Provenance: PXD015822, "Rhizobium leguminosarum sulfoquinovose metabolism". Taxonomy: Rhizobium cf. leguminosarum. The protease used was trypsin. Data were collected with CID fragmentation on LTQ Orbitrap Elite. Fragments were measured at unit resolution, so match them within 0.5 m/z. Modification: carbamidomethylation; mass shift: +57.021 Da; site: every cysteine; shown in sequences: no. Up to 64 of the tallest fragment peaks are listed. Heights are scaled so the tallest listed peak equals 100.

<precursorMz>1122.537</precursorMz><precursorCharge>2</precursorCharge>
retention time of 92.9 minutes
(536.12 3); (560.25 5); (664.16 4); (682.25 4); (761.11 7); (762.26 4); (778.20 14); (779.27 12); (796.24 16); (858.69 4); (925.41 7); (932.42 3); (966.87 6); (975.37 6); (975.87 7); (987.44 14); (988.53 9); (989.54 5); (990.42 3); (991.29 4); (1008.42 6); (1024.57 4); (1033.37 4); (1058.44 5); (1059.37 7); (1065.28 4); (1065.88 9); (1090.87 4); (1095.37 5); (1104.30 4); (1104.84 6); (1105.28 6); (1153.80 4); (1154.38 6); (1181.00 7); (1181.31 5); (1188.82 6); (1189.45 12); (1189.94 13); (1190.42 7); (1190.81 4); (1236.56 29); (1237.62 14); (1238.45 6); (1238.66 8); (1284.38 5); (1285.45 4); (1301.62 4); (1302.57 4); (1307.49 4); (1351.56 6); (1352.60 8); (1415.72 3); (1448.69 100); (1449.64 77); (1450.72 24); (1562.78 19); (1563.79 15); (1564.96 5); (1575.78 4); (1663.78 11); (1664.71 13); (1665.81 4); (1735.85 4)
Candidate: YMSGAATNPDPDVFAFAAATVK (prob. 0.99)
Share of listed intensity explained: 58% | Backbone bonds with an ion: 10 of 21 | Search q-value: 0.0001 | Neutral mass: 2243.059 Da
Fragment assignments:
1448.69,y14
1449.64,y14 isotope
1236.56,y12
1562.78,y15
796.24,b8
1563.79,y15 isotope
778.20,b8-H2O
1237.62,y12 isotope
1664.71,y16 isotope
1663.78,y16
925.41,y9
1008.42,b10
975.37,y20++
1105.28,b11
1351.56,y13
560.25,y6
1024.57,y10
664.16,b7-H2O
991.29,b10-NH3
1302.57,b13-NH3
1301.62,b13-H2O
682.25,b7